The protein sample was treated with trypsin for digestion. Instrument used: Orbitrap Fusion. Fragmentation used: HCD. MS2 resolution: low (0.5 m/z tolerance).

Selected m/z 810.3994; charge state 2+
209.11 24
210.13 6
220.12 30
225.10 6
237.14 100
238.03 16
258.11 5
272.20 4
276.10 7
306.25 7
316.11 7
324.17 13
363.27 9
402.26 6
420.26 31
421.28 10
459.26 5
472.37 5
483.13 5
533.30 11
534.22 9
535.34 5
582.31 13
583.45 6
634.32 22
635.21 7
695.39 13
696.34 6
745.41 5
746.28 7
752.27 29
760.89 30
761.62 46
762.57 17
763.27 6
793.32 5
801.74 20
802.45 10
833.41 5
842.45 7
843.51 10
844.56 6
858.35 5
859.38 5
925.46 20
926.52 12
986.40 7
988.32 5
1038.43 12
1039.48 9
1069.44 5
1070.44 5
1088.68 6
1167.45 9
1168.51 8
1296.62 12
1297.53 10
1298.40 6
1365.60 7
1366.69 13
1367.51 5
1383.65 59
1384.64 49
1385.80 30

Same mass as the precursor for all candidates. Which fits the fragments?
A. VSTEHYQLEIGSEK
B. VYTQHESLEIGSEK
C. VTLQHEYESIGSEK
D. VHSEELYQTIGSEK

D fits best. Matched fragment ions of the b and y series: 6 for A, 5 for B, 5 for C and 18 for D.

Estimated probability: 0.99
Peaks accounted for:
* 209.11 = a2
* 237.14 = b2
* 258.11 = y2-H2O
* 276.10 = y2
* 306.25 = b3-H2O
* 324.17 = b3
* 363.27 = y3
* 402.26 = y4-H2O
* 420.26 = y4
* 421.28 = y4 isotope
* 533.30 = y5
* 582.31 = b5
* 583.45 = b5 isotope
* 634.32 = y6
* 635.21 = y6 isotope
* 695.39 = b6
* 696.34 = b6 isotope
* 745.41 = y7-NH3
* 760.89 = y13++
* 858.35 = b7
* 925.46 = y8
* 926.52 = y8 isotope
* 986.40 = b8
* 1038.43 = y9
* 1039.48 = y9 isotope
* 1069.44 = b9-H2O
* 1167.45 = y10
* 1168.51 = y10 isotope
* 1296.62 = y11
* 1297.53 = y11 isotope
* 1365.60 = y12-H2O
* 1366.69 = y12-NH3
* 1367.51 = y12-NH3 isotope
* 1383.65 = y12
* 1384.64 = y12 isotope